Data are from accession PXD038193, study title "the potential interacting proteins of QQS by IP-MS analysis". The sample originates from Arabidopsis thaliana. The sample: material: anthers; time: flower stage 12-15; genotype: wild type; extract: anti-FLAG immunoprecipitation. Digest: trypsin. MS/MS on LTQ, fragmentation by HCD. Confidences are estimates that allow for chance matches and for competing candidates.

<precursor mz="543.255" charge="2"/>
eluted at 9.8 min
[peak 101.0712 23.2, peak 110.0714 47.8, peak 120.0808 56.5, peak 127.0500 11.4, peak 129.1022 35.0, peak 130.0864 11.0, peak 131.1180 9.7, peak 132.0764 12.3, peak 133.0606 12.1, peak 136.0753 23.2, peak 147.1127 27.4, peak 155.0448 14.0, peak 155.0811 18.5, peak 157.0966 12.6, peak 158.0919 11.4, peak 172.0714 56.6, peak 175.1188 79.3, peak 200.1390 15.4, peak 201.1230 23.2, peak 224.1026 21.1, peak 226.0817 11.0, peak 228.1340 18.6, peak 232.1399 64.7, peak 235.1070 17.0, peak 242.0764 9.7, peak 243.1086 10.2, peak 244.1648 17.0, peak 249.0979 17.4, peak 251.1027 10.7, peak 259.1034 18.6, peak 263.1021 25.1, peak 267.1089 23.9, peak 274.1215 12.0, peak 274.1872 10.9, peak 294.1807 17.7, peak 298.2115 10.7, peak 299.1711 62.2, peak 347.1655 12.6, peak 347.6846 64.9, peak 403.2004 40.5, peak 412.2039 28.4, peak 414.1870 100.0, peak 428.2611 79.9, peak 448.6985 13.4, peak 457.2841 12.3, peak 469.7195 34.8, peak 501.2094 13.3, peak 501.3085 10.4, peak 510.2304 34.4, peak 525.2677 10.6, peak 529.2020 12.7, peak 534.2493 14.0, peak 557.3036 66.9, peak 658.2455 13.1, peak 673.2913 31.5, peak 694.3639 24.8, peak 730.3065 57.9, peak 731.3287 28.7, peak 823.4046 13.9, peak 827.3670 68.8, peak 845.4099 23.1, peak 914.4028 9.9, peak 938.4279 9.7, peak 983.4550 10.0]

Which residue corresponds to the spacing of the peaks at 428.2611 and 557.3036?
The two peaks differ by 129.0425; this matches glutamate (E), residue mass 129.0426.

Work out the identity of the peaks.
110.0714 [imm(H)] | 120.0808 [imm(F)] | 158.0919 [y1-NH3] | 175.1188 [y1] | 235.1070 [a2] | 263.1021 [b2] | 274.1872 [y2] | 347.6846 [y6^2] | 403.2004 [y7-H2O^2] | 412.2039 [y7^2] | 428.2611 [y4] | 469.7195 [y8^2] | 501.2094 [a4] | 529.2020 [b4] | 534.2493 [precursor-H2O^2] | 557.3036 [y5] | 658.2455 [b5] | 694.3639 [y6] | 823.4046 [y7] | 938.4279 [y8]

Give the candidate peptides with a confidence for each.
FDEHEGPVR (99%)